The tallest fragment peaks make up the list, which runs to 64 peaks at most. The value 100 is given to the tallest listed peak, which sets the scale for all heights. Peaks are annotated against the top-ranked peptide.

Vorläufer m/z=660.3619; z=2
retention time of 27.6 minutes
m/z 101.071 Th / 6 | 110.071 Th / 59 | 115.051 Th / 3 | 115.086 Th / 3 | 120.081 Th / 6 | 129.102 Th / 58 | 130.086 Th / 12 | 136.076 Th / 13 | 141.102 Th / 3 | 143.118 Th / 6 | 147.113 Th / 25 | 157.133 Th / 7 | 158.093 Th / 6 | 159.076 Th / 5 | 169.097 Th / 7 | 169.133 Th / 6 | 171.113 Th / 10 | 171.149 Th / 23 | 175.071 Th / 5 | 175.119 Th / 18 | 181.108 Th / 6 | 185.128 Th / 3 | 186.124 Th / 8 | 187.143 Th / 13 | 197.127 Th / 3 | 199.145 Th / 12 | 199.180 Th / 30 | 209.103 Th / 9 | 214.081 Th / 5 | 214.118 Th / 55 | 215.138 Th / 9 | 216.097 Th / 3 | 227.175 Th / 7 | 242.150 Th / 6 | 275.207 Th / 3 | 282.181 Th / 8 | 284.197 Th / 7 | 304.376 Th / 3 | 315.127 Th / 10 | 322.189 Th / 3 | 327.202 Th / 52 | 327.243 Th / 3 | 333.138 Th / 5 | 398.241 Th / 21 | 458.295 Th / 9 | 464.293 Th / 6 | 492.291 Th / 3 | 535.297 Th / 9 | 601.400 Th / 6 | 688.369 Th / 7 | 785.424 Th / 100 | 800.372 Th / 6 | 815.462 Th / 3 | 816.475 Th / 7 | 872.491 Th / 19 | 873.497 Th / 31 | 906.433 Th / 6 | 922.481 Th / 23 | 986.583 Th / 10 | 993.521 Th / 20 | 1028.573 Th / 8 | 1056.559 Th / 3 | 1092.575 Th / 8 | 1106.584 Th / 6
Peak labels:
785.424 → y8
110.071 → imm. H
214.118 → b2
327.202 → b3
922.481 → y9
398.241 → b4
993.521 → y10
175.119 → y1
187.143 → int TI-CO
171.113 → int IG
209.103 → int AH
535.297 → b5
215.138 → int TI
186.124 → a2
688.369 → y7
157.133 → int LA-CO
284.197 → int VLA
143.118 → int IG-CO
101.071 → imm. Q
158.093 → y1-NH3
181.108 → int AH-CO
159.076 → int GT
185.128 → int LA
322.189 → int LAH
197.127 → int TI-H2O
115.051 → b1
Proposed sequence: (+43.01)-AVLAHPQGTIGGR - 0.85
Modified residues: carbamylation on the N-terminus
Chemical formula: C56H94N20O17
Calculated mass: 1318.7106 Da
Error: -1.0 ppm
Explained intensity: 54%
Bond coverage: 7 of 12

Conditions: Sample from Prorocentrum donghaiense. The sample: material: cells (field phytoplankton); setting: coastal sea, dinoflagellate bloom area; extract: tryptic peptides, high-pH reversed-phase fraction. Digestion enzyme: trypsin. Spectra were recorded on Q Exactive HF using HCD fragmentation.